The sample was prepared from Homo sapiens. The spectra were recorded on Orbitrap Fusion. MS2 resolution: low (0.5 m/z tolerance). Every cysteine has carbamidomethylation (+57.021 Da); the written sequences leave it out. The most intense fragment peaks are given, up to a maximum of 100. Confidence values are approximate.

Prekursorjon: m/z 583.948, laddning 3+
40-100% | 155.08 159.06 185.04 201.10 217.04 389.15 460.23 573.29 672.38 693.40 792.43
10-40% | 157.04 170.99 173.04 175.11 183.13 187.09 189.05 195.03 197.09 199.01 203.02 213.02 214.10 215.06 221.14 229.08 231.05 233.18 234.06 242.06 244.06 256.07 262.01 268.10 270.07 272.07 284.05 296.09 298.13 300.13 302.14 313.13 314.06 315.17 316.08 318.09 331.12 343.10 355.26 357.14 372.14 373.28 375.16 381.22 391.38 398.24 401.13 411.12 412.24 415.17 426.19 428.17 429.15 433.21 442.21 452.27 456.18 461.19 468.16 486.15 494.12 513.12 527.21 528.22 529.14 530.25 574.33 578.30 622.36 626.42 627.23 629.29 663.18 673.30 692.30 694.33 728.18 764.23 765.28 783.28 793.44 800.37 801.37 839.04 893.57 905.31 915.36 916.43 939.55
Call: ETTDTDTADQVIASFK(+8.01)
Reliability: 99%
Elemental formula: C67[13C]6H116N16[15N]2O31
Theoretical neutral mass: 1748.8196 Da
Explained intensity: 29%
Bonds covered: 11 of 15
Source protein: Alpha-actinin-4 (ACTN4, O43707)
Position in protein: 838-853
Protein's organism: Homo sapiens
Measured neutral mass: 1748.822 Da
Order not shown by the fragments: E1-T2, T3-D6
Annotated peaks:
m/z 155.08: y1
m/z 203.02: a2
m/z 213.02: b2-H2O
m/z 231.05: b2
m/z 302.14: y2
m/z 314.06: b3-H2O
m/z 372.14: y3-NH3
m/z 389.15: y3
m/z 429.15: b4-H2O
m/z 442.21: y4-H2O
m/z 460.23: y4
m/z 461.19: y4 isotope
m/z 573.29: y5
m/z 574.33: y5 isotope
m/z 663.18: b6
m/z 672.38: y6
m/z 673.30: y6 isotope
m/z 764.23: b7
m/z 800.37: y7
m/z 801.37: y7 isotope
m/z 915.36: y8
m/z 916.43: y8 isotope